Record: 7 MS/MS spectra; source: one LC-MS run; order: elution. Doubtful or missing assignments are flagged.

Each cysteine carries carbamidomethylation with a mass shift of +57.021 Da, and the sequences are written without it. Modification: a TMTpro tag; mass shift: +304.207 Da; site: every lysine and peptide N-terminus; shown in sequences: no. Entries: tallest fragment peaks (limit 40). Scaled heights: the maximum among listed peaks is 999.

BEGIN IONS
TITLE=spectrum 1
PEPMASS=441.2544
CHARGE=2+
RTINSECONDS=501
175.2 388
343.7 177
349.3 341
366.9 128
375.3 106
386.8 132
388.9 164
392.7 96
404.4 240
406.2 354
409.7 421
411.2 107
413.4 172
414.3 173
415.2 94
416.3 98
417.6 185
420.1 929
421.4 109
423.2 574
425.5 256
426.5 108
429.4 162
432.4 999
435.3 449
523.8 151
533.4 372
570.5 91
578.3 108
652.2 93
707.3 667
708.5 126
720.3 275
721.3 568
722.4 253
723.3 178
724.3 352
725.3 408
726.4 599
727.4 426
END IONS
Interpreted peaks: -
Rank 1: none found

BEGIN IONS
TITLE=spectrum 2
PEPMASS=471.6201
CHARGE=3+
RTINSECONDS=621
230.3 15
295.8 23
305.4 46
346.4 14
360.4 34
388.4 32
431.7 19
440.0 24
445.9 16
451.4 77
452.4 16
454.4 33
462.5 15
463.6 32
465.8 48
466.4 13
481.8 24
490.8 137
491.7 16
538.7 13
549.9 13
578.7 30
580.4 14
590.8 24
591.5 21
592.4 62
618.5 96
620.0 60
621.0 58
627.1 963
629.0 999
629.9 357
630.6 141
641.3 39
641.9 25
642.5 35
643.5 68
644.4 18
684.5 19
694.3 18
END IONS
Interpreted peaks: -
Rank 1: not identified

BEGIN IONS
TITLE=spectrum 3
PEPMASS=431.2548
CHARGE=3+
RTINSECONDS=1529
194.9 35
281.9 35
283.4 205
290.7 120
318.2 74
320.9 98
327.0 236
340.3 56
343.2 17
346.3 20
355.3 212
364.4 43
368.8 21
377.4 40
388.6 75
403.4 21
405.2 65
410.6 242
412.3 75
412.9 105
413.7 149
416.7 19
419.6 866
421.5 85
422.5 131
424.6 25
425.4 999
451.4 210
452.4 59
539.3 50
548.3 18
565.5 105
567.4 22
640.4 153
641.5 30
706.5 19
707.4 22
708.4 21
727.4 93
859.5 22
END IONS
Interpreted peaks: -
Rank 1: unassigned

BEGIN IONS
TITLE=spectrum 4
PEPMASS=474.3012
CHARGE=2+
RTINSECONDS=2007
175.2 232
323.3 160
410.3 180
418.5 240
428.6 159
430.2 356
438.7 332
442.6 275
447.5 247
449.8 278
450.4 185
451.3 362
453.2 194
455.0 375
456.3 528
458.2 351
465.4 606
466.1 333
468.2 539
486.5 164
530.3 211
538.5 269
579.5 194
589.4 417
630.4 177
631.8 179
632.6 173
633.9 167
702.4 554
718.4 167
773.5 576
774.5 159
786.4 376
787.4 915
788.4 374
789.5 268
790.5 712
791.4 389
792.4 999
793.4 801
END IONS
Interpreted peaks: -
Rank 1: unknown

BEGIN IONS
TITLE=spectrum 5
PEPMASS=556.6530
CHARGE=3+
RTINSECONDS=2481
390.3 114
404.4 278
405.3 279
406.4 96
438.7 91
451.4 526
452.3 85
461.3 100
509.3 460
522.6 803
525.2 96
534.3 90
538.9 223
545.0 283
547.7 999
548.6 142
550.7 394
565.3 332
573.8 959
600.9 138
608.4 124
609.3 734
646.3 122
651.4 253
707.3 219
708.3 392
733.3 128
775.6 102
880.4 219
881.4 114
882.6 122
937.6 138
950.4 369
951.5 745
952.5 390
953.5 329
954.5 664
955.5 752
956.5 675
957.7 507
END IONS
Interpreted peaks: -
Rank 1: no confident match

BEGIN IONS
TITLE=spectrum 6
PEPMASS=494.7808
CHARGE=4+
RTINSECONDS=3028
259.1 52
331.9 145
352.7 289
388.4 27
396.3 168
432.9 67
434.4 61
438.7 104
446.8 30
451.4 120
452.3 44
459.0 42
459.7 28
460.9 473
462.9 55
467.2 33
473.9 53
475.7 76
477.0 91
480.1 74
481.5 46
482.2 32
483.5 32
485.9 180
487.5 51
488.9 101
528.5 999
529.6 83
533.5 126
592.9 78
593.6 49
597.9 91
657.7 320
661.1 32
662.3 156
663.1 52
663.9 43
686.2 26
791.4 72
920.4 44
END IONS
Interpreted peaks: -
Rank 1: no confident match

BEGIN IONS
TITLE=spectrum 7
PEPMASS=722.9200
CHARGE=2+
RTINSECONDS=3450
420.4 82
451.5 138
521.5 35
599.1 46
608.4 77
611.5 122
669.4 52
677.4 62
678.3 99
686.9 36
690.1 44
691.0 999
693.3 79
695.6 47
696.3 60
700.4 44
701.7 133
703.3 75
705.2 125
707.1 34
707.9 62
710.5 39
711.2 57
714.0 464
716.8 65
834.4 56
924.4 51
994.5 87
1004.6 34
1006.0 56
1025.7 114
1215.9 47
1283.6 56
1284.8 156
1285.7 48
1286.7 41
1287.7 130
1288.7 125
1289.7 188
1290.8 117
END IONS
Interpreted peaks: 420.4 = b1, 451.5 = y1, 521.5 = b2, 608.4 = b3, 611.5 = y2, 714.0 = precursor-H2O++, 994.5 = b6, 1025.7 = y6
Rank 1: DTSLLCK
Assignment confidence: 0.60

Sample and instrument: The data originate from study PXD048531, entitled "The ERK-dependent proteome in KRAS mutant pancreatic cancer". In terms of species, the sample is from Homo sapiens. The study maps ERK-dependent protein and phosphosite changes in KRAS mutant pancreatic cancer cell lines treated with the selective ERK1/2 inhibitor SCH772984 or DMSO for 1 and 24 h. Each cell line forms one TMTpro 16-plex set (quadruplicates per condition and time), fractionated by high-pH reversed phase and analysed for global proteome and Fe-NTA/TiO2-enriched phosphoproteome. Sample details: material: cultured cells; health: pancreatic ductal adenocarcinoma (KRAS mutant); extract: total peptides (global proteome); multiplexed conditions: SCH772984 1 uM vs vehicle (DMSO), 1 h and 24 h; fraction: 8. Enzyme used for proteolysis: trypsin. For these measurements the instrument was Orbitrap Fusion Lumos and fragmentation was done by CID. Fragment masses are of low resolution, good to about 0.5 m/z.